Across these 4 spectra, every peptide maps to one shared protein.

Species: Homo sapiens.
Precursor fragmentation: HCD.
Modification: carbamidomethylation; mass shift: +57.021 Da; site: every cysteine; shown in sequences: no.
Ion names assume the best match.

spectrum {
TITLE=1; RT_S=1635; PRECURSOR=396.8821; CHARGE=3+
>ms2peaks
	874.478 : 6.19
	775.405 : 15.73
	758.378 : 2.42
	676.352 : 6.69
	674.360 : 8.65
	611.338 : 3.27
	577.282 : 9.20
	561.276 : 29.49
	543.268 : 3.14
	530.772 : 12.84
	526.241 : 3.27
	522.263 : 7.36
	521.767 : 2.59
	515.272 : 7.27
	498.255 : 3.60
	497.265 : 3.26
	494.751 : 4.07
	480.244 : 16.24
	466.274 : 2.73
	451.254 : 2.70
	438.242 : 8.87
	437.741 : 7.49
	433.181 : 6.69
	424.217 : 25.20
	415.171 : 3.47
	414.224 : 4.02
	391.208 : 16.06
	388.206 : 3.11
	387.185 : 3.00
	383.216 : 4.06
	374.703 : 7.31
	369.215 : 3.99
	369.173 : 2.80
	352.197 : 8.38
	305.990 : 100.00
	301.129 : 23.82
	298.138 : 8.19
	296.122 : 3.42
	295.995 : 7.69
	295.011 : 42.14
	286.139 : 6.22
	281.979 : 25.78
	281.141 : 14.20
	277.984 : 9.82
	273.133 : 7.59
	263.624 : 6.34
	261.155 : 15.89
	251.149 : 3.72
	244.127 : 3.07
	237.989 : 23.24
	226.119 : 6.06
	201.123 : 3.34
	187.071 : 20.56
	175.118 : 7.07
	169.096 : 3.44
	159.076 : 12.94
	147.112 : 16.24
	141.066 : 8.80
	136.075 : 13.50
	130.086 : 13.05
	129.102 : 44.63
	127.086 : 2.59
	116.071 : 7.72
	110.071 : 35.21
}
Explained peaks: 147.112 -> y1+, 261.155 -> y2+, 424.217 -> y3+, 561.276 -> y4+, 281.141 -> y4++, 674.360 -> y5+, 775.405 -> y6+, 388.206 -> y6++, 874.478 -> y7+, 437.741 -> y7++, 530.772 -> y9++, 383.216 -> b7++, 521.767 -> b9++, 129.102 -> y1-H2O+, 130.086 -> y1-NH3+, 244.127 -> y2-NH3+, 543.268 -> y4-H2O+, 758.378 -> y6-NH3+, 522.263 -> y9-NH3++, 169.096 -> b2-NH3+, 298.138 -> b3-NH3+, 497.265 -> b5-H2O+, 498.255 -> b5-NH3+, 611.338 -> b6-NH3+, 374.703 -> b7-NH3++, 391.208 -> p-NH3+++, 286.139 -> internal-GEV, 352.197 -> internal-TIH, 387.185 -> internal-GEVT, 415.171 -> internal-HYN, 110.071 -> imm. H, 136.075 -> imm. Y
Possible identities:
1. KGEVTIHYNK, 0.99

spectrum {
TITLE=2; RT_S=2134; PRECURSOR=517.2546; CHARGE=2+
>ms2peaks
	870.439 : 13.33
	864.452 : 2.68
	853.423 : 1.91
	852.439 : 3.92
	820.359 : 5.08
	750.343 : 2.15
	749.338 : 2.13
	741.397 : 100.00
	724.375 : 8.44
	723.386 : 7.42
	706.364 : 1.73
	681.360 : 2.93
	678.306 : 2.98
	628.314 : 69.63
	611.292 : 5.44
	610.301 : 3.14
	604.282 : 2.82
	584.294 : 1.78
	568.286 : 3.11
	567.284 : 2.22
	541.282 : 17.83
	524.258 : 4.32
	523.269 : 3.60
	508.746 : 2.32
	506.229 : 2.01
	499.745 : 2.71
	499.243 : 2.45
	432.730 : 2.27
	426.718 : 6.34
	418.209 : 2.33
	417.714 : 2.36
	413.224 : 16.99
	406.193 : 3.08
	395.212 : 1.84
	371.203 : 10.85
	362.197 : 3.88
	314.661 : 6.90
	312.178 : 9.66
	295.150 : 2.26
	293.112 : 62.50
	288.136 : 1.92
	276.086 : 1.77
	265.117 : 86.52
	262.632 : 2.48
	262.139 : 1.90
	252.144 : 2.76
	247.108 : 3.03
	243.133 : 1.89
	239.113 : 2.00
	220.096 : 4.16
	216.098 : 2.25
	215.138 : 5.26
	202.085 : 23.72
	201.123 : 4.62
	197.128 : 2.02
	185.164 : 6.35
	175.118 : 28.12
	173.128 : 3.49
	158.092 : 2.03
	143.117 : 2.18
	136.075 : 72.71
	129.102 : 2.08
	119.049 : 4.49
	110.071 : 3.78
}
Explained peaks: 175.118 -> y1+, 312.178 -> y2+, 413.224 -> y3+, 541.282 -> y4+, 628.314 -> y5+, 314.661 -> y5++, 741.397 -> y6+, 371.203 -> y6++, 870.439 -> y7+, 293.112 -> b2+, 406.193 -> b3+, 158.092 -> y1-NH3+, 295.150 -> y2-NH3+, 395.212 -> y3-H2O+, 523.269 -> y4-H2O+, 524.258 -> y4-NH3+, 262.139 -> y4-H2O++, 262.632 -> y4-NH3++, 610.301 -> y5-H2O+, 611.292 -> y5-NH3+, 723.386 -> y6-H2O+, 724.375 -> y6-NH3+, 362.197 -> y6-H2O++, 426.718 -> y7-H2O++, 265.117 -> a2+, 508.746 -> p-NH3++, 173.128 -> internal-LS-CO, 201.123 -> internal-LS, 215.138 -> internal-EL-CO, 216.098 -> internal-SQ, 239.113 -> internal-TH, 243.133 -> internal-EL, 110.071 -> imm. H, 136.075 -> imm. Y
Possible identities:
1. YELSQTHR, 0.99

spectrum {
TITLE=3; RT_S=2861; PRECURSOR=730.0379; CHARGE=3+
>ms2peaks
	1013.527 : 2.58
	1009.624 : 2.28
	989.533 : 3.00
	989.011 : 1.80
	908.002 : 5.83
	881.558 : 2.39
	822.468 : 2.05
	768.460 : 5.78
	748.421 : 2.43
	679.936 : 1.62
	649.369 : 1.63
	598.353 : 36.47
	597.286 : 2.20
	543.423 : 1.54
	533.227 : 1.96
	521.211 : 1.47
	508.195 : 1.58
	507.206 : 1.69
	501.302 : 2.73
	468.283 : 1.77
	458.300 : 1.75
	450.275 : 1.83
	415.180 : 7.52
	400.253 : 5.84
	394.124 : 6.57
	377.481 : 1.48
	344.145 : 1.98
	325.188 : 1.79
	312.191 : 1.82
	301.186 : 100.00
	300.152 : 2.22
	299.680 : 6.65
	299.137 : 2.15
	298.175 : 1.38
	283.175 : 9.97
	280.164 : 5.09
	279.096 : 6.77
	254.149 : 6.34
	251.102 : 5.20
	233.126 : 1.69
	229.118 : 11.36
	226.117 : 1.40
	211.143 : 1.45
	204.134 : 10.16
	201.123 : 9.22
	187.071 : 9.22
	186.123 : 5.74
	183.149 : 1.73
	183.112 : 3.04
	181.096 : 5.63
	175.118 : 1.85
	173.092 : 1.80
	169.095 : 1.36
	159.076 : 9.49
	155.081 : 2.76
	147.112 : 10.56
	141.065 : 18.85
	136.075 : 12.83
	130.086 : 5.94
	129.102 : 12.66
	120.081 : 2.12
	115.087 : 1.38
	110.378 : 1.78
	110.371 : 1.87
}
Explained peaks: 147.112 -> y1+, 204.134 -> y2+, 301.186 -> y3+, 400.253 -> y4+, 501.302 -> y5+, 598.353 -> y6+, 299.680 -> y6++, 768.460 -> y8+, 1009.624 -> y10+, 748.421 -> y14++, 187.071 -> b2+, 300.152 -> b3+, 415.180 -> b4+, 129.102 -> y1-H2O+, 130.086 -> y1-NH3+, 186.123 -> y2-H2O+, 283.175 -> y3-H2O+, 159.076 -> a2+, 155.081 -> internal-PG, 183.112 -> internal-TV-H2O, 183.149 -> internal-IP-CO, 201.123 -> internal-TV, 211.143 -> internal-IP, 229.118 -> internal-DL, 251.102 -> internal-DY-CO, 254.149 -> internal-VPG, 279.096 -> internal-DY, 280.164 -> internal-PTV-H2O, 298.175 -> internal-PTV, 312.191 -> internal-IPT, 344.145 -> internal-DLD, 394.124 -> internal-DYD, 507.206 -> internal-DLDY, 136.075 -> imm. Y
Possible identities:
1. ADLDYDIEEDKLGIPTVPGK, 0.99

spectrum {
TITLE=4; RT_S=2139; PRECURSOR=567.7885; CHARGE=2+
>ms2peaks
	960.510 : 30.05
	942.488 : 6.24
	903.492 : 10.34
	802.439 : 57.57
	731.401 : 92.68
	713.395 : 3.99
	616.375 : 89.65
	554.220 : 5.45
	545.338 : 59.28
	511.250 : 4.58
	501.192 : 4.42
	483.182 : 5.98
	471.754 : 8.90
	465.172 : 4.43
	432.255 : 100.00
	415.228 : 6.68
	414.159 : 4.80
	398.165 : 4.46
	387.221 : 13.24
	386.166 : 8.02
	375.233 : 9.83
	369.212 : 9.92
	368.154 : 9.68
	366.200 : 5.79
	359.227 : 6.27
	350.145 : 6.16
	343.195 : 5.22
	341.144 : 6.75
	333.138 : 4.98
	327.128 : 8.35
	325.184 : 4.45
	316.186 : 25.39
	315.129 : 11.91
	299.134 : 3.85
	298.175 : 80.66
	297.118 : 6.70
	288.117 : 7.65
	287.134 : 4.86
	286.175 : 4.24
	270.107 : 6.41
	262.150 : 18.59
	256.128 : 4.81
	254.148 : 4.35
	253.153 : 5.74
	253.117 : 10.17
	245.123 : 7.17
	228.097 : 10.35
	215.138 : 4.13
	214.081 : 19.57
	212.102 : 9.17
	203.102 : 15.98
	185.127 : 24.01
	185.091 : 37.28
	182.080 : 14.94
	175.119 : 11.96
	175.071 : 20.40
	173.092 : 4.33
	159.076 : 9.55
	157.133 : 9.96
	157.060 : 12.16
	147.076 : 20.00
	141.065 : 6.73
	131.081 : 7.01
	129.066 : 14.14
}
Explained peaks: 175.119 -> y1+, 262.150 -> y2+, 375.233 -> y3+, 432.255 -> y4+, 545.338 -> y5+, 616.375 -> y6+, 731.401 -> y7+, 366.200 -> y7++, 802.439 -> y8+, 903.492 -> y9+, 960.510 -> y10+, 175.071 -> b2+, 333.138 -> b4+, 245.123 -> y2-NH3+, 415.228 -> y4-NH3+, 713.395 -> y7-H2O+, 942.488 -> y10-H2O+, 471.754 -> y10-H2O++, 157.060 -> b2-H2O+, 214.081 -> b3-H2O+, 315.129 -> b4-H2O+, 386.166 -> b5-H2O+, 501.192 -> b6-H2O+, 147.076 -> a2+, 131.081 -> internal-GT-CO, 141.065 -> internal-GT-H2O, 157.133 -> internal-AL-CO, 159.076 -> internal-GT, 173.092 -> internal-TA, 185.127 -> internal-AL, 270.107 -> internal-TAD-H2O, 288.117 -> internal-TAD
Possible identities:
1. SSGTADALGLSR, 0.99

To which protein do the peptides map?
PRKCA-binding protein (PICK1, Q9NRD5).

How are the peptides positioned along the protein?
ADLDYDIEEDKLGIPTVPGK (3-22), KGEVTIHYNK (94-103), SSGTADALGLSR (130-141), YELSQTHR (178-185).

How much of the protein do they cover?
They cover 12% of the protein, 50 of its 415 residues.